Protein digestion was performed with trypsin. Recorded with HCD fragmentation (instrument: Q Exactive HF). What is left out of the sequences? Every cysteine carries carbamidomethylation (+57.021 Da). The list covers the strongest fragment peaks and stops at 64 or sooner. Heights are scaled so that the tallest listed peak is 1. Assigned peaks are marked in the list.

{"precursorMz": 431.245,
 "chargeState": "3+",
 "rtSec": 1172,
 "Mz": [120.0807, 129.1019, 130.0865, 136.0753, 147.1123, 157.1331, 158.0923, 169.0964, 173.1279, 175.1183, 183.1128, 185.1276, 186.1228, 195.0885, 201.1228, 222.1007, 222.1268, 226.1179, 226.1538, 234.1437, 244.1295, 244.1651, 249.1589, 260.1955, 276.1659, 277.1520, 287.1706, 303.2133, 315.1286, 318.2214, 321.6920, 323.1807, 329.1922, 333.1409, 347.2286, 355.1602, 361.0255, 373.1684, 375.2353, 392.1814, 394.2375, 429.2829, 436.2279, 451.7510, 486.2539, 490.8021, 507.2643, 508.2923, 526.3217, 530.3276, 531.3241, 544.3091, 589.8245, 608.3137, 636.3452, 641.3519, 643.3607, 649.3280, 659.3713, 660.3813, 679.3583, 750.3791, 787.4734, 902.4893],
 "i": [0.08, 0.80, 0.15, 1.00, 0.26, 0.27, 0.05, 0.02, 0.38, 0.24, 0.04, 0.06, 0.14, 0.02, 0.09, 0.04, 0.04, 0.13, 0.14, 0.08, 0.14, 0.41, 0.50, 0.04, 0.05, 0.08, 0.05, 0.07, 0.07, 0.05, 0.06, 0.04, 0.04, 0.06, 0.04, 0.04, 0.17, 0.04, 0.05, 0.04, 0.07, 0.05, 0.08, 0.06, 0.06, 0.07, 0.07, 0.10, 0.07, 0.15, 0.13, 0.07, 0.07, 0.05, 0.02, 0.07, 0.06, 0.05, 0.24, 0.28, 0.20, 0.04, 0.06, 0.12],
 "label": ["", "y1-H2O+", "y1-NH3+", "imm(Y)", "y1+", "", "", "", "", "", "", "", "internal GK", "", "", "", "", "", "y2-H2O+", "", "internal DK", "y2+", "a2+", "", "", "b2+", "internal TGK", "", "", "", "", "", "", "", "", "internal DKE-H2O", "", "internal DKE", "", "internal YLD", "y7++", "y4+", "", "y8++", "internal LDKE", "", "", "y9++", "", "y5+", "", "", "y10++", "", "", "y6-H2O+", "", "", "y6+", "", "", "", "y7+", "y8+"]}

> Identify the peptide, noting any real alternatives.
{"IYLDKETGKPK": 0.99}

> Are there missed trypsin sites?
Cleavage did not occur after K5; the total is 1.

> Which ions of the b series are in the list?
b2.

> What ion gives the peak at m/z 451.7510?
m/z 451.7510 = y8++; the last 8 residues (DKETGKPK), charge 2+.